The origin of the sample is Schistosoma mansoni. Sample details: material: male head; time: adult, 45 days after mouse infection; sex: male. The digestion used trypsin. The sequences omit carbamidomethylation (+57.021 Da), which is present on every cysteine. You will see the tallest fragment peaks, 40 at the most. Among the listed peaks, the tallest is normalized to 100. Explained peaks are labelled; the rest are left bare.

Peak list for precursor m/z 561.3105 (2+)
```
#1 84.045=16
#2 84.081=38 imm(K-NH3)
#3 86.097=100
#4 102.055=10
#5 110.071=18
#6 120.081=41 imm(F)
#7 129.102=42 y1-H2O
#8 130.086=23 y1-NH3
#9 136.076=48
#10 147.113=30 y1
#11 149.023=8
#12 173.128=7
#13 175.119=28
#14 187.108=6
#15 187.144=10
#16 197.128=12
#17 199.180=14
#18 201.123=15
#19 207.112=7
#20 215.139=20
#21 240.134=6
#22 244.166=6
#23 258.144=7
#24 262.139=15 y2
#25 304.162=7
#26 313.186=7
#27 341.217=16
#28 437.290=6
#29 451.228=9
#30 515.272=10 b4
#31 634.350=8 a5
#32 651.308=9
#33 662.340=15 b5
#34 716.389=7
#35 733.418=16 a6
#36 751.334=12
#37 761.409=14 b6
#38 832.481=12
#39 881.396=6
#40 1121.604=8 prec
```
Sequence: RPNFFVVDK, 99%
Elemental formula: C53H80N14O13
Calculated monoisotopic mass: 1120.6029 Da
Error: +3.1 ppm
From protein: V-type proton ATPase subunit F (G4VCC0)
Organism: Schistosoma mansoni
Observed mass: 1120.606 Da